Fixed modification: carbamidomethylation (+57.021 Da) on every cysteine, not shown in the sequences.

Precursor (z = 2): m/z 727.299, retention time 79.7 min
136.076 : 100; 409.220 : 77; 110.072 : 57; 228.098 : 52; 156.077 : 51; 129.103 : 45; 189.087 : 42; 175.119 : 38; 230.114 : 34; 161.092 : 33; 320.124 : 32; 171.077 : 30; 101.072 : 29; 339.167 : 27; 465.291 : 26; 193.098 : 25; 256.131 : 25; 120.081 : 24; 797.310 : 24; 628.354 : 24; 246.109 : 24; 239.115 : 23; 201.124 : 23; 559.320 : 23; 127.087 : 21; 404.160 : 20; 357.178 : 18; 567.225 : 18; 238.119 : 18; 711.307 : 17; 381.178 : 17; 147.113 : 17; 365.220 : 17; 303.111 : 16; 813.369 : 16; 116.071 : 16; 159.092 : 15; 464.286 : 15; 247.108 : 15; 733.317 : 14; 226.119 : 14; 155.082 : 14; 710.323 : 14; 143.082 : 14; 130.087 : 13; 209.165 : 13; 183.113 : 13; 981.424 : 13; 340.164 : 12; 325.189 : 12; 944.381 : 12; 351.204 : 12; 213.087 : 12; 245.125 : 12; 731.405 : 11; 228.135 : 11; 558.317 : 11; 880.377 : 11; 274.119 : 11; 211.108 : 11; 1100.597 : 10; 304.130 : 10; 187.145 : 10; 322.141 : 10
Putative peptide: TSGYTFTEYTM[Oxidation]H
Conf.: 99%
Other possibilities: n/a
Modified residues: oxidation on M11
Chemical formula: C64H88N14O23S
Calculated monoisotopic mass: 1452.5867 Da
Share of listed intensity explained: 40%
Cleavages seen: 8 of 11
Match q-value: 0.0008
Neutral mass: 1452.583 Da
Peptide ends: one end was not made by the enzyme
Residues the ladder does not order: T1-S2, Y4-T5, T7-E8
Annotation:
ion	m/z
immonium H	110.072
immonium F	120.081
immonium Y	136.076
y1	156.077
a2	161.092
b2-H2O	171.077
b2	189.087
b3-H2O	228.098
y2-CH4SO	239.115
b3	246.109
y2	303.111
int. GYT-H2O	304.130
int. GYT	322.141
y3-CH4SO	340.164
y3	404.160
y4	567.225
y6-CH4SO	733.317
y6	797.310
y7	944.381

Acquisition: For digestion, trypsin was used. MS instrument: Q Exactive HF | fragmentation: HCD.